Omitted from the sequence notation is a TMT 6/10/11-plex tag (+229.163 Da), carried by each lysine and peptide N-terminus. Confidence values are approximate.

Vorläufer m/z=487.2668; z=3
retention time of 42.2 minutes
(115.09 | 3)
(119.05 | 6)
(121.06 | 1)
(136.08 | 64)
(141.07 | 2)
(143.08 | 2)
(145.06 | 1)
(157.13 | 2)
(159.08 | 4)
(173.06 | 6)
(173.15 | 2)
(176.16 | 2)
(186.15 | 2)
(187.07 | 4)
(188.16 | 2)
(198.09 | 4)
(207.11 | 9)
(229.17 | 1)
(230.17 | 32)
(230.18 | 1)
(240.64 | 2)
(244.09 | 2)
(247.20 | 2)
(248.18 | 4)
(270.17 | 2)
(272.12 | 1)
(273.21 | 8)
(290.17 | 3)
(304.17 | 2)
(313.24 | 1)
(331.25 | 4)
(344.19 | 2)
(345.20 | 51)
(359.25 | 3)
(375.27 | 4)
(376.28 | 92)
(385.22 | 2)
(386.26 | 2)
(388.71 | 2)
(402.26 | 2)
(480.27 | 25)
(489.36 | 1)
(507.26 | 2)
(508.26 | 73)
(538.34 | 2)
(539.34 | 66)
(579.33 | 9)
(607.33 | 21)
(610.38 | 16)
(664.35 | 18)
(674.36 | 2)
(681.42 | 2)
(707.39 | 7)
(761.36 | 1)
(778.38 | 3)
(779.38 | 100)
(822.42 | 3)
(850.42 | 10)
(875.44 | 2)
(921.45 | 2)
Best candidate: DYVGDAAYK
Assignment confidence: near certain
Other possibilities: n/a
PTMs: only the fixed ones
Theoretical neutral mass: 1458.7760 Da
Error: +1.7 ppm
Share of listed intensity explained: 87%
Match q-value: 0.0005
Protein: Uncharacterized protein (KIW84_040763, A0A9D5AKI1)
Residues: 350-358
Residues whose order the peaks leave open: none
Identified fragments:
b5+ 779.38
y1+ 376.28
b2+ 508.26
y2+ 539.34
imm(Y) 136.08
b1+ 345.20
cleaved tag 230.17
a2+ 480.27
b3+ 607.33
b4+ 664.35
y3+ 610.38
b6+ 850.42
a3+ 579.33
int. GD 173.06
int. DA 187.07
int. DA-CO 159.08
a6+ 822.42
int. AA-CO 115.09
y1-NH3+ 359.25
int. GDA 244.09
y4+ 681.42
b7+ 921.45
y2++ 270.17
int. AA 143.08
b5-H2O+ 761.36
int. GD-CO 145.06
int. VGD 272.12

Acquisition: Species: Lathyrus oleraceus subsp. oleraceus. Digestion was done with trypsin. Recorded with HCD fragmentation (instrument: Q Exactive).